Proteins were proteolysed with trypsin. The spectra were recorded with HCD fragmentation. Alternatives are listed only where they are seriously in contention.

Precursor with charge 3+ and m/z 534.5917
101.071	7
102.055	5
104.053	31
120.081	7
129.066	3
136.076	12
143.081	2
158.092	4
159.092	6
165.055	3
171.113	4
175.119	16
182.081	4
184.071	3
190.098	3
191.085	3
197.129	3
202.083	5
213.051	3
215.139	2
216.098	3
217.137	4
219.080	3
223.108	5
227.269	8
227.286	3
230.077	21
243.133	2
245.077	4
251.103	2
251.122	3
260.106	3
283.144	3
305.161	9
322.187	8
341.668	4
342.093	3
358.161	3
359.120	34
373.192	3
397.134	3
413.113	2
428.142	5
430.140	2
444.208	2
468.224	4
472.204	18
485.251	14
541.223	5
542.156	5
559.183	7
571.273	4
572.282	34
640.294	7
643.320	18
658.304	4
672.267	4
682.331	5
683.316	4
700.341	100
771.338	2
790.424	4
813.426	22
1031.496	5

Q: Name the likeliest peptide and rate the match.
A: NDEIVSMLGASYFR
Probability correct: 99%

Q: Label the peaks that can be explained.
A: 101.071 (internal GA-CO), 102.055 (immonium E), 104.053 (immonium M), 120.081 (immonium F), 129.066 (internal GA), 136.076 (immonium Y), 158.092 (y1-NH3+), 171.113 (internal LG), 175.119 (y1+), 191.085 (internal SM-CO), 202.083 (a2+), 213.051 (b2-NH3+), 215.139 (internal EI-CO), 216.098 (internal GAS), 219.080 (internal SM), 223.108 (internal SY-CO), 230.077 (b2+), 243.133 (internal EI), 245.077 (internal DE), 251.103 (internal SY), 305.161 (y2-NH3+), 322.187 (y2+), 341.668 (y6-H2O++), 342.093 (b3-NH3+), 358.161 (internal DEI), 359.120 (b3+), 373.192 (internal MLGA), 444.208 (a4+), 468.224 (y3-NH3+), 472.204 (b4+), 485.251 (y3+), 571.273 (b5+), 572.282 (y4+), 640.294 (b6-H2O+), 643.320 (y5+), 658.304 (b6+), 682.331 (y6-H2O+), 683.316 (y6-NH3+), 700.341 (y6+), 771.338 (b7-H2O+), 813.426 (y7+), 1031.496 (y9+)